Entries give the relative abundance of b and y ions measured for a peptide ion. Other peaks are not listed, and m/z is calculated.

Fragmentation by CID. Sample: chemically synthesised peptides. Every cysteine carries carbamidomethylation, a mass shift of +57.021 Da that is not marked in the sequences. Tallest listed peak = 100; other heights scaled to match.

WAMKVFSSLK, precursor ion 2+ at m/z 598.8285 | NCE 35
258.12/27 b2
260.20/17 y2
291.17/1 y5^2
347.23/6 y3
382.20/5 b6^2
389.16/9 b3
404.75/2 y7^2
434.26/17 y4
469.23/8 b8^2
470.27/61 y8^2
505.79/16 y9^2
517.26/11 b4
525.78/19 b9^2
581.33/100 y5
616.33/14 b5
680.40/47 y6
763.40/9 b6
808.49/36 y7
850.43/2 b7
937.46/6 b8
939.53/39 y8
1010.57/13 y9
1050.54/22 b9

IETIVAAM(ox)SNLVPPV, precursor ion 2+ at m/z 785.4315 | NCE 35
243.13/1 b2
312.19/80 y3
344.18/2 b3
411.26/3 y4
457.27/2 b4
524.34/8 y5
556.33/7 b5
627.37/10 b6
638.39/3 y6
698.41/9 b7
725.42/5 y7
845.44/3 b8
872.45/9 y8
932.48/1 b9
943.49/6 y9
1014.53/5 y10
1046.52/2 b10
1113.60/5 y11
1159.60/3 b11
1226.68/3 y12
1258.67/100 b12
1327.73/1 y13
1355.72/2 b13
1452.78/1 b14

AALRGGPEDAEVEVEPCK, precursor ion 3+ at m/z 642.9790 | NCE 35
235.15/1 b5^2
256.17/1 b3
267.12/1 y4^2
307.14/2 y2
312.18/1 b7^2
316.66/1 y5^2
376.71/1 b8^2
381.18/1 y6^2
404.20/47 y3
412.27/1 b4
430.71/15 y7^2
434.22/6 b9^2
469.29/1 b5
469.74/10 b10^2
495.23/2 y8^2
526.31/3 b6
530.75/1 y9^2
533.24/43 y4
534.26/56 b11^2
583.79/44 b12^2
588.27/1 y10^2
623.36/1 b7
632.31/37 y5
648.31/6 b13^2
652.79/1 y11^2
697.85/63 b14^2
701.31/1 y12^2
752.40/3 b8
758.34/1 y14^2
761.35/46 y6
762.37/100 b15^2
810.90/3 b16^2
836.39/1 y15^2
860.42/19 y7
867.43/4 b9
890.91/31 b17^2
938.47/4 b10
989.46/4 y8
1060.50/1 y9
1067.51/15 b11
1166.58/2 b12
1295.62/1 b13
1523.73/1 b15

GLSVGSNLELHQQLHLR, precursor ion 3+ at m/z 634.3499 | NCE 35
213.13/1 y3^2
258.14/5 b3
269.68/1 y4^2
288.20/1 y2
333.71/1 y5^2
357.21/2 b4
397.74/1 y6^2
414.23/1 b5
425.26/2 y3
466.26/2 y7^2
501.27/1 b6
522.81/4 y8^2
538.35/2 y4
554.29/2 b11^2
587.33/5 y9^2
615.31/6 b7
618.32/1 b12^2
643.87/2 y10^2
666.40/1 y5
682.35/1 b13^2
700.89/6 y11^2
728.39/1 b8
738.89/1 b14^2
744.41/15 y12^2
772.92/100 y13^2
794.46/2 y6
807.42/1 b15^2
822.45/42 y14^2
857.44/7 b9
863.97/1 b16^2
865.97/98 y15^2
922.51/1 y16^2
931.52/1 y7
970.52/1 b10
1044.61/1 y8
1107.58/1 b11